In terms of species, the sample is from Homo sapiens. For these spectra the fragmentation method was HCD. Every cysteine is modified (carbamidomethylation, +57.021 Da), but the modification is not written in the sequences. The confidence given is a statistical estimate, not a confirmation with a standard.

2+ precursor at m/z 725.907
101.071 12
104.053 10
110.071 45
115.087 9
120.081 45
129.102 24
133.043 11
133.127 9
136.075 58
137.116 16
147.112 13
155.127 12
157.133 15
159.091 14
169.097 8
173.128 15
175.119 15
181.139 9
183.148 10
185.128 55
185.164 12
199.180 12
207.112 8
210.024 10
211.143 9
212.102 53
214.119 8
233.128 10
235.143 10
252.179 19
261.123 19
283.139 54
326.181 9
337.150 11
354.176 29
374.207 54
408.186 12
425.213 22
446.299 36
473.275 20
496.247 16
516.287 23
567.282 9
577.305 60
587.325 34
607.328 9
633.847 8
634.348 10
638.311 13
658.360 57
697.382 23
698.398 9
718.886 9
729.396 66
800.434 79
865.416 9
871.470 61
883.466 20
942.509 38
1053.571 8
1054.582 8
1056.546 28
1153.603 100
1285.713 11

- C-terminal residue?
  Arginine (R).

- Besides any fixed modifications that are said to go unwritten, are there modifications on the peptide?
  No, there is none to report.

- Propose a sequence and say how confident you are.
  LAIPNAAAAAAAAAAGR
Assignment confidence: very high
Runners-up: nothing close

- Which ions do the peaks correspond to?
  157.13 a2
175.12 y1
183.15 internal IP-CO
185.13 b2
211.14 internal IP
212.10 internal PN
214.12 internal AAA
283.14 internal PNA
354.18 internal PNAA
425.21 internal PNAAA
496.25 internal PNAAAA
516.29 y6
577.31 y14++
587.33 y7
633.85 y15++
634.35 b7-NH3
658.36 y8
729.40 y9
800.43 y10
871.47 y11
942.51 y12
1056.55 y13
1153.60 y14

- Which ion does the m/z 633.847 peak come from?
  The m/z 633.847 peak is y15++, meaning the last 15 residues (IPNAAAAAAAAAAGR), charge 2+.

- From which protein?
  Polypyrimidine tract-binding protein 2 (PTBP2, Q9UKA9), residues 310 to 326.

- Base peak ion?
  At m/z 1153.603 the ion is y14, which denotes the last 14 residues (PNAAAAAAAAAAGR), charge 1+.